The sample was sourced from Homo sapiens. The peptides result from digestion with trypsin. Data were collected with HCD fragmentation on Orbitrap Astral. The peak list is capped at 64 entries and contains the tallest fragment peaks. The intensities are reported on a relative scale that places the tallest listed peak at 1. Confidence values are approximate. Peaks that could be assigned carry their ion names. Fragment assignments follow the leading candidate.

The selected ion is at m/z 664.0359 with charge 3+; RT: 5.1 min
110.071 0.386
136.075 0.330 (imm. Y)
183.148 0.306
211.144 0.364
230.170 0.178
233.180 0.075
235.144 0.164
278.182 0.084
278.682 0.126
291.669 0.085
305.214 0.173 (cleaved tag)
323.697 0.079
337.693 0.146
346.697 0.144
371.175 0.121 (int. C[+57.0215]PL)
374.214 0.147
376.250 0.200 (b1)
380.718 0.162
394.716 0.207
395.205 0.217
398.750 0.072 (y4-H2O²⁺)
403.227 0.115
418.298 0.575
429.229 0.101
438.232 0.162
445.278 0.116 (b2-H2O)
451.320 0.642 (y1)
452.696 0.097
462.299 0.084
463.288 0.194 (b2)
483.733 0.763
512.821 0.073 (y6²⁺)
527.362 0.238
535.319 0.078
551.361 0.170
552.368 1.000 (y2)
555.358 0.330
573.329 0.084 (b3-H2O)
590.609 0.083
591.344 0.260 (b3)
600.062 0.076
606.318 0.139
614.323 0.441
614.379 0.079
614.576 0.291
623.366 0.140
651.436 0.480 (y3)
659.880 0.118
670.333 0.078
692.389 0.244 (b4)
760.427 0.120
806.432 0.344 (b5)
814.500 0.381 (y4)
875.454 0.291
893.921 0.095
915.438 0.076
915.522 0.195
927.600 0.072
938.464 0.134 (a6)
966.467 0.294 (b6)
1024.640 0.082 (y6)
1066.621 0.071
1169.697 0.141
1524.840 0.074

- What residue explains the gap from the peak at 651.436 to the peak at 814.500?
  The interval measures 163.064 and matches tyrosine (Y), residue mass 163.063.

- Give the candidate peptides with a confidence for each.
  [+304.2071]-ASQTNC[+57.0215]PLYVTK[+304.2071]
ID confidence: firm, 99%

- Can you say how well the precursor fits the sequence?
  theoretical_mz=664.0356; error=+0.4 ppm.

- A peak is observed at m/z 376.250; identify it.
  m/z 376.250, ion b1, the first residue (A), charge 1+.

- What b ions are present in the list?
  b1, b2, b3, b4, b5 and b6.

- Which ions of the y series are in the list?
  y1, y2, y3, y4 and y6.